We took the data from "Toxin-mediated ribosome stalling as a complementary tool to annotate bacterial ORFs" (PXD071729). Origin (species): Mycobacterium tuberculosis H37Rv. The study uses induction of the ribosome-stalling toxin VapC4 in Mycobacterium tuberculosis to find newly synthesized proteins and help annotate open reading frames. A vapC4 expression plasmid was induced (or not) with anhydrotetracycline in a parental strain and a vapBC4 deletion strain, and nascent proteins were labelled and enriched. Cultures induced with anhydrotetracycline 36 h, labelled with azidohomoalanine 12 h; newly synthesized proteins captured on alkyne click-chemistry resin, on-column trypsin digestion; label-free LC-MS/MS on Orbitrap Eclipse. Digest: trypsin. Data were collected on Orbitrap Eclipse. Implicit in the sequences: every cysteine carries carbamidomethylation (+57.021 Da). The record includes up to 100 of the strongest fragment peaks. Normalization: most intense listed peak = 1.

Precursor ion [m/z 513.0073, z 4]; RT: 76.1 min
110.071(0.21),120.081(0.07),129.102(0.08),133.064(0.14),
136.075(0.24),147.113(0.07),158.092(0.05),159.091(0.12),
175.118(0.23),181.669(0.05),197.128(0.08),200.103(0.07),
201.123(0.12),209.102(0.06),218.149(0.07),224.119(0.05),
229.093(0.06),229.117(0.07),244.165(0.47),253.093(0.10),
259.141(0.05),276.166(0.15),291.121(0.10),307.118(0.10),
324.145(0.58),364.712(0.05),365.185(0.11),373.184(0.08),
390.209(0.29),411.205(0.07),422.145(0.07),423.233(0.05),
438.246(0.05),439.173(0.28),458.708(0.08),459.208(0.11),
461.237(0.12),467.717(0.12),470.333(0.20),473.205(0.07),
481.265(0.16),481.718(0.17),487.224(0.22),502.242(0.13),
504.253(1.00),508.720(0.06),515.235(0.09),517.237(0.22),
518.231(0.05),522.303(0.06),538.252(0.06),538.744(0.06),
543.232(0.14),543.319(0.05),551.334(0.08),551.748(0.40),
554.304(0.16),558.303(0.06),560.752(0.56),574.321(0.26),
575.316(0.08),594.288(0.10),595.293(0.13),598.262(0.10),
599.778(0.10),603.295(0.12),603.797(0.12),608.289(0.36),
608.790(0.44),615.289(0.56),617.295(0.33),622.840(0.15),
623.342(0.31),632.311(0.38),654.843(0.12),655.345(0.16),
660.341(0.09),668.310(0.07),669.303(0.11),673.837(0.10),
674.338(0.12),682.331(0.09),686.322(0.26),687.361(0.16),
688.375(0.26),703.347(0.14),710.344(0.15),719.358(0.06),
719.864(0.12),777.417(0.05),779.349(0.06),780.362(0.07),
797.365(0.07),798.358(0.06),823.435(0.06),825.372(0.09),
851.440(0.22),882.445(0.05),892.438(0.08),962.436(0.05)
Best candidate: WHDPW[+3.9949]VHASLLAQNNTR (fairly high, 85%)
Mass error: +1.2 ppm
Matched intensity: 52%
Source protein: MPT51/MPB51 antigen (mpt51, P9WQN7)
Residues: 209-225
Organism: Mycobacterium tuberculosis
Residues whose order the peaks leave open: W1-H2, P4-V6
What each peak is:
175.118  y1
276.166  y2
390.209  y3
504.253  y4
632.311  y5
703.347  y6
324.145  b2
439.173  b3
825.372  b6
962.436  b7
481.718  b7(2+)
517.237  b8(2+)
560.752  b9(2+)
617.295  b10(2+)
673.837  b11(2+)
158.092  y1-NH3
259.141  y2-NH3
373.184  y3-NH3
487.224  y4-NH3
615.289  y5-NH3
686.322  y6-NH3
551.748  b9-H2O(2+)
608.289  b10-H2O(2+)
200.103  int(AQ)
201.123  int(SL)
209.102  int(HA)
229.093  int(NN)
253.093  int(HD)
682.331  int(PW[+3.9949]VHAS)
110.071  imm. H
159.091  imm. W
608.790  b10-H2O(2+) iso1
674.338  b11(2+) iso1